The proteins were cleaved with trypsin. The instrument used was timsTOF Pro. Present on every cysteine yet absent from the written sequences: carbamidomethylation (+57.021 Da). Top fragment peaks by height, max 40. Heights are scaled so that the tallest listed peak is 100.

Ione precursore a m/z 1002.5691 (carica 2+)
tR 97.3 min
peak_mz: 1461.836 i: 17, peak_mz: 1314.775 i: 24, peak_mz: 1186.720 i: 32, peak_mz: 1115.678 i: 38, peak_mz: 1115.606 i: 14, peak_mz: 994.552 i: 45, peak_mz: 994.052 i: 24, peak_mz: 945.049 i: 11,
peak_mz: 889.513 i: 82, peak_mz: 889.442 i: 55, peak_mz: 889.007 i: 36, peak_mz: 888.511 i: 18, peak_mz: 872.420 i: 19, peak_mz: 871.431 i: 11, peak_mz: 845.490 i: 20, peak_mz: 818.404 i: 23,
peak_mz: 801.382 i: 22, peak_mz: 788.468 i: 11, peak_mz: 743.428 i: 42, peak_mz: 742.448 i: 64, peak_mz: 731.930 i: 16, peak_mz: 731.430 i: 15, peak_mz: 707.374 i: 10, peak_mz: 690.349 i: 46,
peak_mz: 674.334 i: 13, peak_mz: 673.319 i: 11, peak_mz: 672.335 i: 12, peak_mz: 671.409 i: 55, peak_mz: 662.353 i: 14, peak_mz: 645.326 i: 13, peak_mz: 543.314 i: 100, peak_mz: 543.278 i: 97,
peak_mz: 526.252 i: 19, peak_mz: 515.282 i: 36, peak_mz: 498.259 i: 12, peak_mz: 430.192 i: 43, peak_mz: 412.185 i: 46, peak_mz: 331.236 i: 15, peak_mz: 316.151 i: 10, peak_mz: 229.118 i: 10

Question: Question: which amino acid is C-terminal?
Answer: Lysine, written K.

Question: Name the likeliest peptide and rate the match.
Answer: DLSNIFQAILFAKPDAIK [secure]

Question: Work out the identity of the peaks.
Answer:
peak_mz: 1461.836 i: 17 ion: n/a, peak_mz: 1314.775 i: 24 ion: y12, peak_mz: 1186.720 i: 32 ion: y11, peak_mz: 1115.678 i: 38 ion: y10, peak_mz: 1115.606 i: 14 ion: b10, peak_mz: 994.552 i: 45 ion: p-17^2+ isotope, peak_mz: 994.052 i: 24 ion: p-17^2+, peak_mz: 945.049 i: 11 ion: y17^2+,
peak_mz: 889.513 i: 82 ion: y8, peak_mz: 889.442 i: 55 ion: b8, peak_mz: 889.007 i: 36 ion: y16^2+ isotope, peak_mz: 888.511 i: 18 ion: y16^2+, peak_mz: 872.420 i: 19 ion: b8-17, peak_mz: 871.431 i: 11 ion: b8-18, peak_mz: 845.490 i: 20 ion: n/a, peak_mz: 818.404 i: 23 ion: b7,
peak_mz: 801.382 i: 22 ion: b7-17, peak_mz: 788.468 i: 11 ion: n/a, peak_mz: 743.428 i: 42 ion: n/a, peak_mz: 742.448 i: 64 ion: y7, peak_mz: 731.930 i: 16 ion: y13^2+ isotope, peak_mz: 731.430 i: 15 ion: y13^2+, peak_mz: 707.374 i: 10 ion: n/a, peak_mz: 690.349 i: 46 ion: b6,
peak_mz: 674.334 i: 13 ion: n/a, peak_mz: 673.319 i: 11 ion: b6-17, peak_mz: 672.335 i: 12 ion: b6-18, peak_mz: 671.409 i: 55 ion: y6, peak_mz: 662.353 i: 14 ion: a6, peak_mz: 645.326 i: 13 ion: n/a, peak_mz: 543.314 i: 100 ion: y5, peak_mz: 543.278 i: 97 ion: b5,
peak_mz: 526.252 i: 19 ion: b5-17, peak_mz: 515.282 i: 36 ion: a5, peak_mz: 498.259 i: 12 ion: n/a, peak_mz: 430.192 i: 43 ion: b4, peak_mz: 412.185 i: 46 ion: b4-18, peak_mz: 331.236 i: 15 ion: y3, peak_mz: 316.151 i: 10 ion: b3, peak_mz: 229.118 i: 10 ion: b2

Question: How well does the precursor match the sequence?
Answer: The m/z should be 1002.5619 in theory, so the error is +7.2 ppm.

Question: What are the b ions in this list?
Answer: b2, b3, b4, b5, b6, b7, b8 and b10.

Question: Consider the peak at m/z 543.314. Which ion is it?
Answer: m/z 543.314 corresponds to y5, i.e. the last 5 residues (PDAIK), charge 1+.